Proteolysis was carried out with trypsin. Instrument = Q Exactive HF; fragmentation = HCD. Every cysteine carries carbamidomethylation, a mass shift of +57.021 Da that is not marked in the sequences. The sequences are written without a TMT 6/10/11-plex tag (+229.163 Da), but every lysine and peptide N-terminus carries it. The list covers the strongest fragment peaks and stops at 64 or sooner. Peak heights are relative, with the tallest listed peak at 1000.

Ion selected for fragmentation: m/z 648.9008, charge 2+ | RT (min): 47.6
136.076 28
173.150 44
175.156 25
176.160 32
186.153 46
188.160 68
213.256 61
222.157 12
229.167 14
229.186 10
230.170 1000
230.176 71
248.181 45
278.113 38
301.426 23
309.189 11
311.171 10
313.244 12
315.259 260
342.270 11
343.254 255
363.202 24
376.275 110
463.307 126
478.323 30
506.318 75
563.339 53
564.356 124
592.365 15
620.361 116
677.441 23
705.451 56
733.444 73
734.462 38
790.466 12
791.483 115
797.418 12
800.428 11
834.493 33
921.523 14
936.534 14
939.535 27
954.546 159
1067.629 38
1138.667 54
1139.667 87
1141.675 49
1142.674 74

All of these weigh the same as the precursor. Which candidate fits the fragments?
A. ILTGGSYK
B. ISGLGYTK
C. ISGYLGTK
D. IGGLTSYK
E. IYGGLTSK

It's E: IYGGLTSK.

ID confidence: 0.99
Peak labels:
  376.275 y1 +K
  463.307 y2 +S
  564.356 y3 +T
  677.441 y4 +L
  734.462 y5 +G
  791.483 y6 +G
  954.546 y7 +Y
  343.254 b1 +I
  506.318 b2 +Y
  563.339 b3 +G
  620.361 b4 +G
  733.444 b5 +L
  834.493 b6 +T
  921.523 b7 +S
  936.534 y7-H2O
  315.259 a1
  478.323 a2
  592.365 a4
  705.451 a5
  278.113 internal-YGG
  136.076 imm Y
  230.170 intact tag